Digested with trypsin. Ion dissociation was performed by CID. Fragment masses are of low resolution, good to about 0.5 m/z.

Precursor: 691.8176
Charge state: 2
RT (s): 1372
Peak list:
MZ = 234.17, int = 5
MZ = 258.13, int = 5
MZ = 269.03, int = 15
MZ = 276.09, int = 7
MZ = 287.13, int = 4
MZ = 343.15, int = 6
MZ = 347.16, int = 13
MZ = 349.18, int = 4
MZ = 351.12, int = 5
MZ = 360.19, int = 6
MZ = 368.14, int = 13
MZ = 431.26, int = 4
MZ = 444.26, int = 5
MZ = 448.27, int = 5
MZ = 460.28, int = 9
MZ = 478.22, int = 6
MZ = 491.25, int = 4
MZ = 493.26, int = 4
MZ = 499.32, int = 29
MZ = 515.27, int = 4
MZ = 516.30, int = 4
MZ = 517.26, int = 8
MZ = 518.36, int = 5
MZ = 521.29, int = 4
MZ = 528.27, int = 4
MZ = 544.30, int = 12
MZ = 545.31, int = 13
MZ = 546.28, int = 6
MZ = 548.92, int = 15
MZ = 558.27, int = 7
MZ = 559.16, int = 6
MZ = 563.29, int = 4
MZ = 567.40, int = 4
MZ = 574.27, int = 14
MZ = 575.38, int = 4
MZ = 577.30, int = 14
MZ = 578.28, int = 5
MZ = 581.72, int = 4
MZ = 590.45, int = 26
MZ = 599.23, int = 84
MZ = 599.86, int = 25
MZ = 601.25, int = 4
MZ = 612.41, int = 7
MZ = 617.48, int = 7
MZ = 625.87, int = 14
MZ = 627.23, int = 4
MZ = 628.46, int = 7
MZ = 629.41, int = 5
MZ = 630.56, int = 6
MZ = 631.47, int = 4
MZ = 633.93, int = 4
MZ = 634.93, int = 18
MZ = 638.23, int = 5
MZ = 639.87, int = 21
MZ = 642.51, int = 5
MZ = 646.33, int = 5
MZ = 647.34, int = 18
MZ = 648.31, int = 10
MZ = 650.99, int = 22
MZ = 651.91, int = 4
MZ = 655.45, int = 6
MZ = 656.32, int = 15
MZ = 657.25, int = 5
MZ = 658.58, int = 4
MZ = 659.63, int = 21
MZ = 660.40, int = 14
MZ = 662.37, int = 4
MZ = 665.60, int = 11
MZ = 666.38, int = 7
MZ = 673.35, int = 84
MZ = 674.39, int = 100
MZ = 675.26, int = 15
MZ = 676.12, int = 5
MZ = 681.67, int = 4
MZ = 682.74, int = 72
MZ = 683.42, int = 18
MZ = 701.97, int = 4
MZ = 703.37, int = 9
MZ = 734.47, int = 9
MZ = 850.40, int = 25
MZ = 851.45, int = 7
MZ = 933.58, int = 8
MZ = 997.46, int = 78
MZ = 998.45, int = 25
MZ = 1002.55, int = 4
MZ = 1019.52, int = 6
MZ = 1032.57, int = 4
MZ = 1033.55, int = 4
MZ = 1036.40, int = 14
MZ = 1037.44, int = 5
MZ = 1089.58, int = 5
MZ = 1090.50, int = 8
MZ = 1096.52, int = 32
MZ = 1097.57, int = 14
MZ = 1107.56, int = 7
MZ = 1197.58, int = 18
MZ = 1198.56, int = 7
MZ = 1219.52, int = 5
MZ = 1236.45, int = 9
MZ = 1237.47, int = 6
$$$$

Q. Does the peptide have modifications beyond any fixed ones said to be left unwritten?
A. Yes. Modification(s): oxidation on M5 and oxidation on M6.

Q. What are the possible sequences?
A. NATVM[Oxidation]M[Oxidation]ENLAEK
Confidence: 99%
Alternatives: none in contention

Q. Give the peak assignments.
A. 276.09 [y2] | 347.16 [y3] | 460.28 [y4] | 574.27 [y5] | 703.37 [y6] | 850.40 [y7] | 997.46 [y8] | 499.32 [y8 2+] | 1096.52 [y9] | 548.92 [y9 2+] | 1197.58 [y10] | 599.23 [y10 2+] | 634.93 [y11 2+] | 287.13 [b3] | 1036.40 [b9] | 1107.56 [b10] | 1236.45 [b11] | 258.13 [y2-H2O] | 590.45 [y10-H2O 2+] | 368.14 [b4-H2O] | 515.27 [b5-H2O] | 516.30 [b5-NH3] | 662.37 [b6-H2O] | 1019.52 [b9-NH3] | 1089.58 [b10-H2O] | 1090.50 [b10-NH3] | 1219.52 [b11-NH3] | 682.74 [prec-H2O 2+] | 575.38 [y5 13C] | 851.45 [y7 13C] | 998.45 [y8 13C] | 1037.44 [b9 13C] | 1097.57 [y9 13C] | 1198.56 [y10 13C] | 1237.47 [b11 13C]

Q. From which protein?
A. Phosphate:Na+ symporter (SAMN02745229_03229, A0A1M6BVN1, Butyrivibrio fibrisolvens), residues 362 to 373.

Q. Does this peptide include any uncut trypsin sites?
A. No, none.